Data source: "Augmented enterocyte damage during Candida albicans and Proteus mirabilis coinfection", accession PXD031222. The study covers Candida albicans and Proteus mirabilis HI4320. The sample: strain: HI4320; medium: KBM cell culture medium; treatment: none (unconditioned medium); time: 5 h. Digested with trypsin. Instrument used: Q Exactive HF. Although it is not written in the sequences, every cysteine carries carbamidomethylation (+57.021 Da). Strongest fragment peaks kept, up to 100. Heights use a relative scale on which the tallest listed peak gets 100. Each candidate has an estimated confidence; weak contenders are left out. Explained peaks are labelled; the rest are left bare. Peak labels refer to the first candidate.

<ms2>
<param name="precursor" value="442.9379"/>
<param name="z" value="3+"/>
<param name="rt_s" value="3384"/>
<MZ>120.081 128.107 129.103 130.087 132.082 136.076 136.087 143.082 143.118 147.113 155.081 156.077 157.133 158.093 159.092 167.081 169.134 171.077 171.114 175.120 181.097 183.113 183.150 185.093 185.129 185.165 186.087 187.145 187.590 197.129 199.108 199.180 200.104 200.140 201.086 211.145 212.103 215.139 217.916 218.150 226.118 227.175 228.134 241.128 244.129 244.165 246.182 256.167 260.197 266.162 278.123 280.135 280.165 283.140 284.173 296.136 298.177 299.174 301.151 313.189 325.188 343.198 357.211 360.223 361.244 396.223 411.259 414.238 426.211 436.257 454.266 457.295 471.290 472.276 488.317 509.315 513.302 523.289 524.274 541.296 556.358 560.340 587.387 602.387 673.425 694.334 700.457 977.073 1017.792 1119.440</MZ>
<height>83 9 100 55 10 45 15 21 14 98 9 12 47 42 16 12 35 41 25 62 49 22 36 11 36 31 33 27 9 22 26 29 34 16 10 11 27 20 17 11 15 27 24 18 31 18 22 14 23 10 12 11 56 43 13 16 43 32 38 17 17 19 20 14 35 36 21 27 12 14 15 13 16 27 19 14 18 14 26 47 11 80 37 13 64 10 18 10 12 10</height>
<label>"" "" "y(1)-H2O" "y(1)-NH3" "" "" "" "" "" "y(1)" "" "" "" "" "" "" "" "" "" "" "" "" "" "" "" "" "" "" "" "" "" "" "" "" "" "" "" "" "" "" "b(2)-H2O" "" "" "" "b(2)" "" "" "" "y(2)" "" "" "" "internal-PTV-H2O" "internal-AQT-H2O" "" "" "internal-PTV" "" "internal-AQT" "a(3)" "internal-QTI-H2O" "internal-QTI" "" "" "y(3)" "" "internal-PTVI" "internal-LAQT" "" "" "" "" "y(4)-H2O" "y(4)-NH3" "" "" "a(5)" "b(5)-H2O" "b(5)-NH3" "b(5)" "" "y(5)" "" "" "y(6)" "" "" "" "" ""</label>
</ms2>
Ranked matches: {"DKPTVILAQTIK": "99%"}
Modifications: none
Molecular formula: C60H107N15O18
Monoisotopic mass: 1325.7919 Da
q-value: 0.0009
Protein: Pyruvate dehydrogenase E1 component (aceE, B4F0Y8)
Location: 383-394
Organism: Proteus mirabilis
Measured neutral mass: 1325.792 Da